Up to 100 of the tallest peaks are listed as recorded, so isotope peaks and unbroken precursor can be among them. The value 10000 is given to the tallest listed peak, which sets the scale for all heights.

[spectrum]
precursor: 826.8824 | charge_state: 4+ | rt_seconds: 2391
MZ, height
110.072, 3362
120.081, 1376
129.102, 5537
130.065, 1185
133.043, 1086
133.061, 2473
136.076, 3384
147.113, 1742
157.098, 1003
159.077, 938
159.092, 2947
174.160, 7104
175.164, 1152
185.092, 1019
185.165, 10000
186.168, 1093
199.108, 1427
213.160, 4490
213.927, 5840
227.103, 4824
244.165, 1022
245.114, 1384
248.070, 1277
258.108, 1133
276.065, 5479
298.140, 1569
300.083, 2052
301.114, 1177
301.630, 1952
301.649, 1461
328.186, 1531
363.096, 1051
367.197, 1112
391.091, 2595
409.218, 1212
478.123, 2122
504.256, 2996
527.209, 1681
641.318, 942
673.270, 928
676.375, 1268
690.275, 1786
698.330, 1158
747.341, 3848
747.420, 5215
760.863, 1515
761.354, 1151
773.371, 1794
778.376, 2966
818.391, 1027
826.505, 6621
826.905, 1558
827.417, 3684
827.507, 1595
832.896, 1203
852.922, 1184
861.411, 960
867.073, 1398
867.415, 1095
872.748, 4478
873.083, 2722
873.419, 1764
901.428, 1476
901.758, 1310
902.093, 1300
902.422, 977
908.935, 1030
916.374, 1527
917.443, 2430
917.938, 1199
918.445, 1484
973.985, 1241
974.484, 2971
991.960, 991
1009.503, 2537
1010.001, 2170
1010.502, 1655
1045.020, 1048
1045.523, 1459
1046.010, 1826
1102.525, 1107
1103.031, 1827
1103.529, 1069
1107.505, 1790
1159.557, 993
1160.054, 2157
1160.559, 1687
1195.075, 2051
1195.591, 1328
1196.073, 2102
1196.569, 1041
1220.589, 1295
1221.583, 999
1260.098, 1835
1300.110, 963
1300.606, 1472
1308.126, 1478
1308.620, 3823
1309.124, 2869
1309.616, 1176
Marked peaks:
147.113,y1 +K
367.197,y3 +GY
504.256,y4 +H
641.318,y5 +H
778.376,y6 +H
298.140,y7+++ +N
1107.505,y9 +NT
1220.589,y10 +I
760.863,y12++ +HY
852.922,y14++ +AL
917.443,y15++ +E
973.985,y16++ +L
1009.503,y17++ +A
1045.020,y18++ +A
1102.525,y19++ +D
1159.557,y20++ +N
773.371,y20+++
1195.075,y21++ +A
1308.126,y23++ +PE
901.428,y24+++ +S
213.160,b2 +IV
328.186,b3 +D
690.275,b6 +C(+57.02)DS
916.374,b8 +PE
129.102,y1-H2O
761.354,y6-NH3
908.935,y15-NH3++
185.165,a2
258.108,internal-DAA
301.114,internal-AND
363.096,internal-C(+57.02)DS
391.091,internal-DC(+57.02)D
478.123,internal-DC(+57.02)DS
527.209,internal-PEAND
110.072,immonium H
133.043,immonium C(cam)
136.076,immonium Y
186.168,a2 iso1
901.758,y24+++ iso1
902.093,y24+++ iso2
902.422,y24+++ iso3
917.938,y15++ iso1
918.445,y15++ iso2
1010.001,y17++ iso1
1010.502,y17++ iso2
1045.523,y18++ iso1
1103.031,y19++ iso1
1103.529,y19++ iso2
1160.054,y20++ iso1
1160.559,y20++ iso2
1221.583,y10 iso1
1308.620,y23++ iso1
1309.124,y23++ iso2
1309.616,y23++ iso3
Best match: IVDC(+57.02)DSPEANDAALEALHYINTNHHHGYK
Estimated probability: 99%
Modified residues: carbamidomethylation on C4 | Chemical formula: C142H210N42O48S | Error: +0.0 ppm | Share of listed intensity explained: 51% | Bond coverage: 21 of 28 | Observed mass: 3303.500 Da | Stretches of unproven order: I1-V2, C4-D5, P7-E8, A16-L17, H18-Y19, N21-T22, G27-Y28

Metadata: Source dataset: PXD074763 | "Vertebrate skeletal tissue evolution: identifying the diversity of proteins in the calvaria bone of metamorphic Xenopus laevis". Source species: Xenopus laevis. Experimental condition: material: calvaria bone (frontoparietal); time: stage NF60 (metamorphic tadpole). Digestion: trypsin. Data were collected with HCD fragmentation on Q Exactive HF-X.